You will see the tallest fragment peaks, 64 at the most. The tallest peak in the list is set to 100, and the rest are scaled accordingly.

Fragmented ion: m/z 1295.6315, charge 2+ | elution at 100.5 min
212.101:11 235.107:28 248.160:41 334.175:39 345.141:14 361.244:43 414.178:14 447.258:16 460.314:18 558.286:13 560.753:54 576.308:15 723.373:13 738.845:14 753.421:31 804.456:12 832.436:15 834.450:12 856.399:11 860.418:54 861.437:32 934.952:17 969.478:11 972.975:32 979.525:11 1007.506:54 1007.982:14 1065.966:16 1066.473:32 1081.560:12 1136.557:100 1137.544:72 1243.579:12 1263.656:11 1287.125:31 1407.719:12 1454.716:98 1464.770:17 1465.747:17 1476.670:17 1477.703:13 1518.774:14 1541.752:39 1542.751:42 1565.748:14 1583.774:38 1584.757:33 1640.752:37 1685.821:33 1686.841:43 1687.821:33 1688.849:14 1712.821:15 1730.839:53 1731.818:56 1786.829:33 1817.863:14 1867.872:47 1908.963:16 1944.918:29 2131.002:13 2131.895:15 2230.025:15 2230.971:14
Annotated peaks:
int(PN) 212.10
b2 235.11
y2 248.16
b3 334.18
int(TNE) 345.14
y3 361.24
int(EFH) 414.18
b4 447.26
y4 460.31
b5-H2O 558.29
b5 576.31
b6 723.37
b12++ 738.85
y7 804.46
a7 832.44
b7 860.42
b8 1007.51
y16++ 1007.98
b17++ 1065.97
b17++ 13C 1066.47
b9 1136.56
y20-NH3++ 1243.58
precursor-NH3++ 1287.13
y12 1454.72
b12 1476.67
y13-H2O 1565.75
y13 1583.77
y14-H2O 1712.82
y14 1730.84
b14 1786.83
y15 1867.87
b18 2230.03
Possible identities:
1. SFVLEFHFEPNEYFTNEVLTK - firm, 99%
Modifications: none
Chemical formula: C123H172N26O36
Precursor mass error: +2.2 ppm
Intensity explained: 54%
Observed mass: 2589.248 Da
Order taken from the database: S1-F2, P10-E12, Y13-F14, T15-E17, T20-K21

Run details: The sample was taken from Homo sapiens. Recorded for this sample: strain: NB4; material: cells; medium: RPMI-1640; method: label-free nanoLC-MS/MS, Q Exactive, Top10 HCD. Ions fragmented via HCD.